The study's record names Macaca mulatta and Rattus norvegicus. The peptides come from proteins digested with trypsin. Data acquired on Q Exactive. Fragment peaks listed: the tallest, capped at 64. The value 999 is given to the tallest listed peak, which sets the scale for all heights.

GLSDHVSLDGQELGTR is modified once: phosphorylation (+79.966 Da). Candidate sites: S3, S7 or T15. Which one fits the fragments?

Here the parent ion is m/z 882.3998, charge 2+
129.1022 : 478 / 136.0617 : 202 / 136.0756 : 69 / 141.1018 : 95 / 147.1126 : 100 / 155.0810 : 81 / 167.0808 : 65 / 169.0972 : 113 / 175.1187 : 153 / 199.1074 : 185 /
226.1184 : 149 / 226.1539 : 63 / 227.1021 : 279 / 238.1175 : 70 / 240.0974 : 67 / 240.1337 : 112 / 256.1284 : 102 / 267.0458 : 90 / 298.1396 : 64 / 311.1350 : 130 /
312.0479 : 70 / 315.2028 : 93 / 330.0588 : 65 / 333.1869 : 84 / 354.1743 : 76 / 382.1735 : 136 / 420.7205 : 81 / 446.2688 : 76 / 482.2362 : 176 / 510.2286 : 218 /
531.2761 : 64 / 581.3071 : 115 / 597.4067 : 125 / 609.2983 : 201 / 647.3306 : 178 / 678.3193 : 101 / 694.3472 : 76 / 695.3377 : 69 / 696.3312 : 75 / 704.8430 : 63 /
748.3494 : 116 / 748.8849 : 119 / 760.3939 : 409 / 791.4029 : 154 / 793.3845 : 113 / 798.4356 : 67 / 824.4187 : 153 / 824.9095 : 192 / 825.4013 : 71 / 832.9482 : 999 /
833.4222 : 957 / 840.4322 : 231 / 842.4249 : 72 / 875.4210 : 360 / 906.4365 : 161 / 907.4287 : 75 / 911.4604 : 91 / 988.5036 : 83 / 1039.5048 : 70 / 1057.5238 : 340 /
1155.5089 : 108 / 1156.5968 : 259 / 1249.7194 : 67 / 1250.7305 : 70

S7, not S3, is consistent with b5 at 510.2286, b6 at 609.2983 and y10 at 1155.5089. Ion(s) y3 at 333.1869, y7 at 760.3939 and y8 at 875.4210: match for S7, no match for T15. S7 is the modified position, so the peptide reads GLSDHVS(ph)LDGQELGTR.

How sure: almost certain, 99%
What each peak is: 175.1187 = y1, 240.1337 = b3-18, 333.1869 = y3, 446.2688 = y4, 482.2362 = a5, 510.2286 = b5, 581.3071 = a6, 609.2983 = b6, 647.3306 = y12-98^2, 678.3193 = b7-98, 704.8430 = y13-98^2, 760.3939 = y7, 791.4029 = b8-98, 875.4210 = y8, 906.4365 = b9-98, 988.5036 = y9, 1057.5238 = y10-98, 1155.5089 = y10, 1156.5968 = y11-98